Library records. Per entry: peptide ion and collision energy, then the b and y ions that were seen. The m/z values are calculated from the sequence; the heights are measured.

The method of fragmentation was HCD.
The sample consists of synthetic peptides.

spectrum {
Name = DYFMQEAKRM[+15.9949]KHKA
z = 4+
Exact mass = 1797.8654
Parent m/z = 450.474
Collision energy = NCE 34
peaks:
218.150 ... 37% y2
279.098 ... 19% b2
355.209 ... 23% y3
414.896 ... 7% y10³⁺
458.576 ... 37% y11³⁺
493.290 ... 20% y8²⁺
507.599 ... 43% y12³⁺
557.811 ... 49% y9²⁺
621.840 ... 100% y10²⁺
630.339 ... 8% y5
687.361 ... 55% y11²⁺
}

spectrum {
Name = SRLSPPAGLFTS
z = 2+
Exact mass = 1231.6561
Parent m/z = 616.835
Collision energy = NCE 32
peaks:
106.050 ... 3% y1
207.098 ... 28% y2
354.166 ... 5% y3
383.714 ... 11% b8²⁺
440.256 ... 25% b9²⁺
444.257 ... 13% b4
513.790 ... 5% b10²⁺
564.314 ... 11% b11²⁺
709.399 ... 13% b7
766.421 ... 58% b8
789.414 ... 9% y8
879.505 ... 100% b9
1026.573 ... 32% b10
}

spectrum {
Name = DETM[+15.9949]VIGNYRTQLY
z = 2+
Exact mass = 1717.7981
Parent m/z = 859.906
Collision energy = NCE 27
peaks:
182.081 ... 5% y1
245.077 ... 7% b2
295.165 ... 11% y2
346.124 ... 9% b3
423.224 ... 1% y3
493.160 ... 36% b4
524.271 ... 2% y4
592.228 ... 41% b5
598.274 ... 1% b10²⁺
648.798 ... 1% b11²⁺
680.373 ... 14% y5
705.312 ... 11% b6
712.827 ... 5% b12²⁺
737.872 ... 5% y12²⁺
762.334 ... 2% b7
769.369 ... 5% b13²⁺
802.393 ... 1% y13²⁺
843.436 ... 14% y6
876.377 ... 1% b8
957.479 ... 13% y7
1014.500 ... 100% y8
1039.440 ... 2% b9
1127.584 ... 59% y9
1195.541 ... 5% b10
1226.653 ... 17% y10
1296.589 ... 2% b11
1373.688 ... 2% y11
1424.647 ... 3% b12
}

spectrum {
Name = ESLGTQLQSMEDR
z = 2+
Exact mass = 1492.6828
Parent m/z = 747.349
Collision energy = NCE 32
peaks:
175.119 ... 37% y1
217.082 ... 23% b2
290.146 ... 28% y2
330.166 ... 3% b3
387.187 ... 4% b4
419.188 ... 20% y3
488.235 ... 3% b5
503.735 ... 1% y8²⁺
550.229 ... 23% y4
554.259 ... 3% y9²⁺
616.294 ... 3% b6
637.261 ... 88% y5
765.320 ... 91% y6
878.404 ... 100% y7
1006.462 ... 53% y8
1107.510 ... 31% y9
1164.531 ... 74% y10
1277.615 ... 9% y11
1364.647 ... 1% y12
}

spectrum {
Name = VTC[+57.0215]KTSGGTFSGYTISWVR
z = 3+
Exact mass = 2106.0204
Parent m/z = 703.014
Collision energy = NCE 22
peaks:
175.119 ... 14% y1
201.123 ... 24% b2
274.187 ... 12% y2
446.713 ... 6% b9²⁺
460.267 ... 30% y3
462.751 ... 14% y7²⁺
520.247 ... 10% b10²⁺
547.299 ... 87% y4
563.763 ... 20% b11²⁺
592.274 ... 20% b12²⁺
608.311 ... 10% y10²⁺
660.383 ... 60% y5
673.806 ... 17% b13²⁺
677.329 ... 10% b6
724.330 ... 20% b14²⁺
761.430 ... 100% y6
780.872 ... 7% b15²⁺
824.388 ... 15% b16²⁺
892.419 ... 31% b9
924.494 ... 44% y7
953.959 ... 22% y17²⁺
981.515 ... 58% y8
1004.483 ... 17% y18²⁺
1039.488 ... 16% b10
1068.547 ... 47% y9
1183.541 ... 14% b12
1215.616 ... 9% y10
}